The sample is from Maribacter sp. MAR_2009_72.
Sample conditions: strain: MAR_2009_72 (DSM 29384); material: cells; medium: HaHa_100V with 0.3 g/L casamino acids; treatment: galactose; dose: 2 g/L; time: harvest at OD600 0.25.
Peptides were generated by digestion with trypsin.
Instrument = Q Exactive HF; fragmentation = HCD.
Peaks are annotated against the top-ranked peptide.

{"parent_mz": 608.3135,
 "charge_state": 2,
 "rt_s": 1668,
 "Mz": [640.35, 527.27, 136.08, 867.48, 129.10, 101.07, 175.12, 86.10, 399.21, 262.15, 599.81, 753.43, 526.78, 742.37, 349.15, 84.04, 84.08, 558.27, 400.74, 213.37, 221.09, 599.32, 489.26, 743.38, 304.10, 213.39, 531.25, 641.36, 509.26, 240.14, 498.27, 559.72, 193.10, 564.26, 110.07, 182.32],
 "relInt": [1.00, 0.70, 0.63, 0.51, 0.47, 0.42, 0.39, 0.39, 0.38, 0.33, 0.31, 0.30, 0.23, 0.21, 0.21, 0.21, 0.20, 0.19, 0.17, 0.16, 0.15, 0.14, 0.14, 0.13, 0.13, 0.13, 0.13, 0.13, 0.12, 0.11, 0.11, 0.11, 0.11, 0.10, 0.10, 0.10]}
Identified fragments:
mz,ion
84.04,Imm-Q-NH3
86.10,Imm-L/I
101.07,Imm-Q
110.07,Imm-H
136.08,Imm-Y
175.12,y1
193.10,a2
221.09,b2
262.15,y2
349.15,b3
399.21,y3
489.26,y8-H2O++
498.27,y8++
509.26,y4-H2O
526.78,y9++
527.27,y4
558.27,b5-H2O
599.81,parent-NH3++
640.35,y5
753.43,y6
867.48,y7
Peptide matches:
#1 YGQNLLQHSR, confident
Modified residues: none
Chemical formula: C52H82N18O16
Calculated mass: 1214.6156 Da
Precursor mass error: -2.6 ppm
Observed mass: 1214.612 Da
Specificity: one end was not made by the enzyme
Order not shown by the fragments: none